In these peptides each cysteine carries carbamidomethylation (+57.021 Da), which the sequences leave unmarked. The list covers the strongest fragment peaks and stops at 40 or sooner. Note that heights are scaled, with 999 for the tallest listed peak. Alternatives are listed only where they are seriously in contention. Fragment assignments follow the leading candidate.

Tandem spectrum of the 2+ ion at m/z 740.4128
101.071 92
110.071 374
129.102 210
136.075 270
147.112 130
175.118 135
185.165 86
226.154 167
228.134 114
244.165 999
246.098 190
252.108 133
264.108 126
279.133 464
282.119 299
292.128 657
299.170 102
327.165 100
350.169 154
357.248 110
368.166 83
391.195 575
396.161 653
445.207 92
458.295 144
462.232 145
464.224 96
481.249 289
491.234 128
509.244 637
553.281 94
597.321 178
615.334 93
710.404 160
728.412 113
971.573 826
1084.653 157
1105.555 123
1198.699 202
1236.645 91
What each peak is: 147.112 -> y1 | 244.165 -> y2 | 357.248 -> y3 | 458.295 -> y4 | 971.573 -> y9 | 1084.653 -> y10 | 1198.699 -> y11 | 282.119 -> b3 | 396.161 -> b4 | 509.244 -> b5 | 1236.645 -> b12 | 129.102 -> y1-H2O | 226.154 -> y2-H2O | 264.108 -> b3-H2O | 491.234 -> b5-H2O | 1105.555 -> b11-H2O | 553.281 -> b11-H2O^2 | 368.166 -> a4 | 481.249 -> a5 | 228.134 -> int NL | 252.108 -> int HN | 615.334 -> int PTTTIT | 110.071 -> imm. H
Ranked matches: {"GSHNLPTTTITLPK": 0.99}
PTMs: none; Chemical formula: C65H110N18O21; Calculated monoisotopic mass: 1478.8093 Da; Intensity explained: 63%; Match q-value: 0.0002; Protein match: Ganglioside GM2 activator-like (LOC116307943, A0A6P8J8N3); Protein positions: 122-135; Neutral mass: 1478.811 Da; Cleavage: one end was not made by the enzyme; Order taken from the database: G1-H3, P6-I10

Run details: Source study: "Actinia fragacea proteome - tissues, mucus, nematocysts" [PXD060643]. The sample derives from Actinia fragacea. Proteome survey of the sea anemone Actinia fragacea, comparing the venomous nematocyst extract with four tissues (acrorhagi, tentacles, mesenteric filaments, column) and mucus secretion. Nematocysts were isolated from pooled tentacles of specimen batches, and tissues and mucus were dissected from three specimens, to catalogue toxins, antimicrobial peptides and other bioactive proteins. Sample details: extract: SDT buffer protein extract, trypsin digest. The digest was prepared with trypsin. MS instrument: Q Exactive HF.